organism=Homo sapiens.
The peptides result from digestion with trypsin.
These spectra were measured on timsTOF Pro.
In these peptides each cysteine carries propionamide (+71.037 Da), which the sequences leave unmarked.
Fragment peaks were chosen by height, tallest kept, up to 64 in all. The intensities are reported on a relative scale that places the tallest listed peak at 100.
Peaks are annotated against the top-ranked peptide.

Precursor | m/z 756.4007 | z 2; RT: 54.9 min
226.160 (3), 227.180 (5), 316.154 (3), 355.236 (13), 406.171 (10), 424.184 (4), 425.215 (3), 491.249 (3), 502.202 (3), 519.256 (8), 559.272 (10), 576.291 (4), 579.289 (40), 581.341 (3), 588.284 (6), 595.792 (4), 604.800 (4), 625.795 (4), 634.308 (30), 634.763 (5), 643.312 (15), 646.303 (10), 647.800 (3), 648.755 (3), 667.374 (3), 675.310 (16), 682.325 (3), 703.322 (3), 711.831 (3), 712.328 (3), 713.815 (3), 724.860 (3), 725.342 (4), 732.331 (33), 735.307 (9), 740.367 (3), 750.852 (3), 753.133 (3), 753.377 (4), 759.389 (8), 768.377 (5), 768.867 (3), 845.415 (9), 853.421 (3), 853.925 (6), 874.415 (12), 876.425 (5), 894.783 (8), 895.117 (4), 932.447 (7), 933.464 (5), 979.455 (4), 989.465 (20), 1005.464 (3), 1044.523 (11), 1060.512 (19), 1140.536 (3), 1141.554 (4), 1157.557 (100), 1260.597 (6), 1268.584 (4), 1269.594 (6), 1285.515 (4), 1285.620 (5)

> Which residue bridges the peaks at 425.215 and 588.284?
Difference 163.069, in line with tyrosine (Y) (residue mass 163.063).

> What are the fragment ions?
355.236: b3+ | 425.215: y3+ | 579.289: y11++ | 588.284: y4+ | 634.308: y12-H2O++ | 643.312: y12++ | 667.374: b7+ | 675.310: y5+ | 732.331: y6+ | 845.415: y7+ | 932.447: y8+ | 989.465: y9+ | 1060.512: y10+ | 1140.536: y11-NH3+ | 1157.557: y11+ | 1268.584: y12-NH3+ | 1269.594: y12-NH3+ isotope | 1285.620: y12+

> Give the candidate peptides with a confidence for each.
LLQPAGSLGSYSYR
Estimated probability: 99%
Also possible: n/a

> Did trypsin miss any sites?
No missed sites.

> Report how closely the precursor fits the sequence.
The theoretical m/z is 756.3963, which gives an error of +5.9 ppm.

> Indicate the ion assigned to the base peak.
The signal at m/z 1157.557 corresponds to y11+, namely the last 11 residues (PAGSLGSYSYR), charge 1+.